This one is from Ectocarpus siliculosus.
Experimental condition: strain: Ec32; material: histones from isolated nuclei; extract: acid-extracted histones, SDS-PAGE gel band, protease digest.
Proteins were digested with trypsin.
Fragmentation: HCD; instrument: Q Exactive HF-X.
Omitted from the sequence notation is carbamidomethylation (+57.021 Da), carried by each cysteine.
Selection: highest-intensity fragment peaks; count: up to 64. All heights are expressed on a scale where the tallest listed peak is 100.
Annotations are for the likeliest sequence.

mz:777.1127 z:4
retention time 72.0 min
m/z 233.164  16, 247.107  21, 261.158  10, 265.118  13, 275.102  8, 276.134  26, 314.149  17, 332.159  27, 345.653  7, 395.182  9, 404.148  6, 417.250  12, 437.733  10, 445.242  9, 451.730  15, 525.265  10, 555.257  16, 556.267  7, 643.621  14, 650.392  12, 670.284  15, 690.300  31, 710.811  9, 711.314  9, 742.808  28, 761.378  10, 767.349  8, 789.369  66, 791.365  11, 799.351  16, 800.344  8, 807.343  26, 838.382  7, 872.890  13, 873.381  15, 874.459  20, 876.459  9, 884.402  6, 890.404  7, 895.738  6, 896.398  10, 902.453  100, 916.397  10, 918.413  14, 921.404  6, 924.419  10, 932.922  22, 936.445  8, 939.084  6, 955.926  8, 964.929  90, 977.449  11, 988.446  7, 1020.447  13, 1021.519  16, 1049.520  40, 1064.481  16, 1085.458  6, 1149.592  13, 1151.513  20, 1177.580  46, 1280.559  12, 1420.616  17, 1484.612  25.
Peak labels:
mz,ion
555.26,y4
670.28,y5 +D
807.34,y6 +H
977.45,y8 +GI
1064.48,y9 +S
1151.51,y10 +S
1280.56,y11 +E
1484.61,y13 +GM(+15.99)
742.81,y13 2+
799.35,y14 2+ +I
872.89,y15 2+ +F
916.40,y16 2+ +S
964.93,y17 2+ +P
643.62,y17 3+
690.30,b5
345.65,b5 2+
789.37,b6 +V
902.45,b7 +L
451.73,b7 2+
1049.52,b8 +F
525.27,b8 2+
1177.58,b9 +Q
1420.62,y13-CH4SO
710.81,y13-CH4SO 2+
767.35,y14-CH4SO 2+
884.40,y16-CH4SO 2+
932.92,y17-CH4SO 2+
955.93,y17-H2O 2+
1020.45,y18-NH3 2+
761.38,a6
874.46,a7
1149.59,a9
233.16,internal LF-CO
261.16,internal LF
276.13,internal FQ
314.15,internal PSF-H2O
332.16,internal PSF
445.24,internal PSFI
711.31,y13-CH4SO 2+ isotope
Proposed peptide: FRCPEVLFQPSFIGM(+15.99)ESSGIHDCTFK - 0.99
Mods: oxidation on M15; Molecular formula: C138H205N35O41S3; Calculated mass: 3104.4194 Da; Precursor mass error: +0.7 ppm; Share of listed intensity explained: 78%; Bonds covered: 16 of 25; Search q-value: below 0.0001; Protein: Actin (ACT1, D7FQK6); Position in protein: 256-281; Precursor neutral mass: 3104.422 Da